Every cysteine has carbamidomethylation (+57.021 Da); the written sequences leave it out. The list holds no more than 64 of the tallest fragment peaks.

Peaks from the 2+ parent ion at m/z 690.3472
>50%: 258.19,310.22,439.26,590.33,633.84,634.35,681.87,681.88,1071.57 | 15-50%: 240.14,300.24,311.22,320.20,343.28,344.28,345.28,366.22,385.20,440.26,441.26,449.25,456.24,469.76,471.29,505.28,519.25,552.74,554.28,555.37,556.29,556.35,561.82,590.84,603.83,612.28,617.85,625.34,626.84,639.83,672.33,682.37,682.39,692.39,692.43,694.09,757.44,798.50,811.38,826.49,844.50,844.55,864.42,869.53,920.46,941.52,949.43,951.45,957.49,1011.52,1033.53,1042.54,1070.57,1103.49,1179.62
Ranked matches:
1. LSGIANNRDEYK - confident
Modified residues: none
Calculated mass: 1378.6841 Da
Error: -3.1 ppm
Backbone bonds with an ion: 9 of 11
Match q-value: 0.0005
Organism: Saccharomyces cerevisiae
Neutral mass: 1378.680 Da
Matched peaks: y(2) at 310.22; y(3) at 439.26; y(4) at 554.28; y(7)++ at 469.76; y(8)++ at 505.28; y(9)++ at 561.82; y(10) at 1179.62; y(10)++ at 590.33; y(11)++ at 633.84; b(3) at 258.19; b(6) at 556.29; b(8) at 826.49; b(9) at 941.52; b(9)++ at 471.29; b(10) at 1070.57; y(5)-H2O at 692.43; b(3)-H2O at 240.14; a(4) at 343.28; a(8) at 798.50; y(4) isotope at 555.37

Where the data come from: Sampled organism(s): Saccharomyces cerevisiae. Recorded for this sample: strain: BY4741; material: isolated vacuoles; genotype: vps35 deletion; time: stationary phase. The peptides come from proteins digested with trypsin. Fragment m/z values are accurate only to about 0.5.